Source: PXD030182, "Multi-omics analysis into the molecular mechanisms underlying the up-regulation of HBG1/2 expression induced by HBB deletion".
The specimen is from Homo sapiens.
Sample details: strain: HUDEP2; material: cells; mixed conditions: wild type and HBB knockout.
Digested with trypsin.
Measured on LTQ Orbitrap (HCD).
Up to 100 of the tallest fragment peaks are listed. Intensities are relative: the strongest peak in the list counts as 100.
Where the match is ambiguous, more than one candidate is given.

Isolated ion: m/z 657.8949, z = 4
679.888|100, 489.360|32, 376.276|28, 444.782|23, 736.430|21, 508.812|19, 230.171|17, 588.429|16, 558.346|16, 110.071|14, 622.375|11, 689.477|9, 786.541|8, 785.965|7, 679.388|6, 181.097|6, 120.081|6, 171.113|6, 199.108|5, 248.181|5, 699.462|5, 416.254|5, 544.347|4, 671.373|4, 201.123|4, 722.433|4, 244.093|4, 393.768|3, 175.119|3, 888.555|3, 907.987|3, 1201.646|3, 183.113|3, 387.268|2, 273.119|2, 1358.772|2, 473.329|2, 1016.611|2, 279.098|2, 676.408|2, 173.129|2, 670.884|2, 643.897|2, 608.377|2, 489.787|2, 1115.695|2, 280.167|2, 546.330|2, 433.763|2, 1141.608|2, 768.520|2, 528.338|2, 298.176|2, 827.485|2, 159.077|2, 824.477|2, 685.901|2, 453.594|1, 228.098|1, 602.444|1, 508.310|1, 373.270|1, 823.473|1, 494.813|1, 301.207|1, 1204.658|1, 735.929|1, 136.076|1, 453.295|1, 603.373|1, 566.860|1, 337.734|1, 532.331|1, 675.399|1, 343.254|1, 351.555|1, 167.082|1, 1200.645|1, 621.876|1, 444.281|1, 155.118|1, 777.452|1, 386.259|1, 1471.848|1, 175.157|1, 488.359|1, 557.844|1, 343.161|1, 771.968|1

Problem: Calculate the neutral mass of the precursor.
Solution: From (m/z − 1.00728) × 4 we get 2627.550 Da.

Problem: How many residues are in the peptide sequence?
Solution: The peptide has 18 residues.

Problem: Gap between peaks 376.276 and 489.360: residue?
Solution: Delta = 113.084; match: leucine or isoleucine (L/I) (residue mass 113.084).

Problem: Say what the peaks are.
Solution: 376.276 y1 +K[+229.1629] | 489.360 y2 +I | 588.429 y3 +V | 689.477 y4 +T | 393.768 y5++ +P | 337.734 b2++ +[+229.1629]-SK[+229.1629] | 387.268 b3++ +V | 888.555 b4 +D | 444.782 b4++ | 1016.611 b5 +Q | 508.812 b5++ | 558.346 b6++ +V | 622.375 b7++ +Q | 1358.772 b8 +D | 679.888 b8++ | 1471.848 b9 +I | 736.430 b9++ | 785.965 b10++ +V | 768.520 y5-H2O | 670.884 b8-H2O++ | 671.373 b8-NH3++ | 777.452 b10-NH3++ | 827.485 b11-H2O++ | 159.077 int(TG) | 171.113 int(PT-CO) | 173.129 int(VT-CO) | 181.097 int(PT-H2O) | 183.113 int(VT-H2O) | 199.108 int(PT) | 201.123 int(VT) | 244.093 int(DQ) | 273.119 int(TGN) | 280.167 int(PTV-H2O) | 298.176 int(PTV) | 343.161 int(VDQ) | 230.171 intact tag

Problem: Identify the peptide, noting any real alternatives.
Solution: [+229.1629]-SK[+229.1629]VDQVQDIVTGNPTVIK[+229.1629] [firm, 99%]

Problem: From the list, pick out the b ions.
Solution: b2, b3, b4, b5, b6, b7, b8, b9 and b10.

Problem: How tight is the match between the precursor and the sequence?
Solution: Expected m/z 657.8939; deviation +1.5 ppm.

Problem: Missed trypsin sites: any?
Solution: Count: 1. Location: after K2.